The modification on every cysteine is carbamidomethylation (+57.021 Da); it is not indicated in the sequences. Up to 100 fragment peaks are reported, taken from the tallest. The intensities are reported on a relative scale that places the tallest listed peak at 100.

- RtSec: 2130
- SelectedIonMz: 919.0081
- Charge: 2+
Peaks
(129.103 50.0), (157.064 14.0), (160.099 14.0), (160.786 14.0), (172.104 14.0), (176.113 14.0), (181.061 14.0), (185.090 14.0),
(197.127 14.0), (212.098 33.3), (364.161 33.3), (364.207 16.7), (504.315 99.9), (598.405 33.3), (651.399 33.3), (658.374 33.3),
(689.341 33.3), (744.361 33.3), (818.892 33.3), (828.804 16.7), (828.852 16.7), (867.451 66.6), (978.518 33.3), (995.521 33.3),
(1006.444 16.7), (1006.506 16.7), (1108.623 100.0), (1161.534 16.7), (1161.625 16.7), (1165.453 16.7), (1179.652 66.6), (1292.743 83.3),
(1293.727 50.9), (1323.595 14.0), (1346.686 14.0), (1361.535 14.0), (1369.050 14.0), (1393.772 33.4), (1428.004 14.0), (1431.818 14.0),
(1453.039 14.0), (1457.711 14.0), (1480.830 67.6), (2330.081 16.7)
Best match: TAIASTLALQSEFPFIK [very strong]
Formula: C86H137N19O25 | Stretches of unproven order: T1-A4, S11-E12, P14-K17
Interpreted peaks:
1108.623  y9
504.315  y4
1292.743  y11
1480.830  y13
867.451  y7
1179.652  y10
129.103  y1-H2O
1393.772  y12
651.399  y5
658.374  b7
995.521  y8
1161.625  y10-H2O

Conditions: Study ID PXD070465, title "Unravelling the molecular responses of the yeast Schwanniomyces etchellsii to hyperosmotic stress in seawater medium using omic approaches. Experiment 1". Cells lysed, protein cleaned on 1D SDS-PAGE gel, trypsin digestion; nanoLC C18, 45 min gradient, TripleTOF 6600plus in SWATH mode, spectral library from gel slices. Sample details: organism: Schwanniomyces etchellsii; strain: CECT 11406; material: yeast cells. Protease used: trypsin. Note that the instrument was TripleTOF 6600+.